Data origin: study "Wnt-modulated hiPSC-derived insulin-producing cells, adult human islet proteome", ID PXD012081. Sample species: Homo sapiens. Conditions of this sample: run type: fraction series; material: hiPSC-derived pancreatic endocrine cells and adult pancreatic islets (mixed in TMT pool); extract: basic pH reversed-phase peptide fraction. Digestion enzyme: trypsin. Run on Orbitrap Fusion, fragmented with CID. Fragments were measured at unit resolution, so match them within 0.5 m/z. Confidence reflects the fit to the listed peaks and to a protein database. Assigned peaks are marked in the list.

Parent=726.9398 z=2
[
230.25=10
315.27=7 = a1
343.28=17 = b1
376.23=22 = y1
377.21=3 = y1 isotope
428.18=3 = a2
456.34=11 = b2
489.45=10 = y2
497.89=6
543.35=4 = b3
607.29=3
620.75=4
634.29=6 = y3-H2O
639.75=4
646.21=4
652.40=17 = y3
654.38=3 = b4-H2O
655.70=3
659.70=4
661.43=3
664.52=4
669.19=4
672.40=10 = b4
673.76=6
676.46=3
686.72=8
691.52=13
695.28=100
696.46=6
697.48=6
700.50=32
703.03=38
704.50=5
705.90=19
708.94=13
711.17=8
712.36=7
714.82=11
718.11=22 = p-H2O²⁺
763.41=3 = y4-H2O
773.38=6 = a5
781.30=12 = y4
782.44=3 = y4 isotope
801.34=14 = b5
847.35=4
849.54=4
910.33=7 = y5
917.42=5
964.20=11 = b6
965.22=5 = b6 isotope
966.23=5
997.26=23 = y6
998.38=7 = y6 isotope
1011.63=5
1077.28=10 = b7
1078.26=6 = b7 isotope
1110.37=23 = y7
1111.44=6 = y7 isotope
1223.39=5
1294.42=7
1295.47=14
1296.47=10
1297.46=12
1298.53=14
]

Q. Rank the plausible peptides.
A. [TMT6plex]-IISEEYIK[TMT6plex]
Probability correct: 0.99

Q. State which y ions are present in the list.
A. y1, y2, y3, y4, y5, y6 and y7.

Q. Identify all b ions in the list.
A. b1, b2, b3, b4, b5, b6 and b7.

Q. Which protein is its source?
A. Archaemetzincin-2 (AMZ2, Q86W34), residues 102 to 109.

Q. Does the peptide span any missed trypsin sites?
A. None.